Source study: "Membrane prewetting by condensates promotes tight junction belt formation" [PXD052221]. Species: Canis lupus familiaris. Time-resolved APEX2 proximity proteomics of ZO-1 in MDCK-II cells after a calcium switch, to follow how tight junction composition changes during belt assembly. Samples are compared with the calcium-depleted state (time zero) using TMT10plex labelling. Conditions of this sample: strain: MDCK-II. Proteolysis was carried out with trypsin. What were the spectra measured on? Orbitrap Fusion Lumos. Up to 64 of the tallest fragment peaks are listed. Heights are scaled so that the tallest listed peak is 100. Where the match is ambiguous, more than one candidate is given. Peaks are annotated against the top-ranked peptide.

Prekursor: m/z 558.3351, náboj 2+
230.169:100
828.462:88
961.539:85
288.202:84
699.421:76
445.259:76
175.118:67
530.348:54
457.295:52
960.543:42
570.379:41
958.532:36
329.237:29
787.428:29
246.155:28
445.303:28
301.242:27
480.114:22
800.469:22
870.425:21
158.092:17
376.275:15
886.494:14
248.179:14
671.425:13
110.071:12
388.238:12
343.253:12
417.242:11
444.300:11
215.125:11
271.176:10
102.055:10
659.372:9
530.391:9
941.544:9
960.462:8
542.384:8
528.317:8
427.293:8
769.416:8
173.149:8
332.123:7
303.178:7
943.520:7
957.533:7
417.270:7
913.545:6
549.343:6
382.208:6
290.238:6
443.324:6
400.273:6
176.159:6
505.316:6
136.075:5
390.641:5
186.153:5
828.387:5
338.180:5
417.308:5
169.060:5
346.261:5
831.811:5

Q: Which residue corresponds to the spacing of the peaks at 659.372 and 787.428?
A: The peaks are 128.056 apart, matching glutamine (Q) with residue mass 128.059.

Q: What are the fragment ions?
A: 102.055 = imm. E; 158.092 = y(1)-NH3+; 175.118 = y(1)+; 230.169 = cleaved tag; 271.176 = y(2)-NH3+; 288.202 = y(2)+; 301.242 = a(1)+; 329.237 = b(1)+; 417.242 = y(3)+; 457.295 = b(2)+; 542.384 = a(3)+; 570.379 = b(3)+; 659.372 = y(5)+; 671.425 = a(4)+; 699.421 = b(4)+; 769.416 = y(6)-H2O+; 787.428 = y(6)+; 800.469 = a(5)+; 828.462 = b(5)+; 941.544 = b(6)+

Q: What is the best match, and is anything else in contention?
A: (+229.16)-VQLEELR, 0.99

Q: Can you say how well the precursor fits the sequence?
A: m/z calculated: 558.3347. Resulting error: +0.7 ppm.

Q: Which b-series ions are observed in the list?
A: b1, b2, b3, b4, b5 and b6.

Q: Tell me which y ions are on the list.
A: y1, y2, y3, y5 and y6.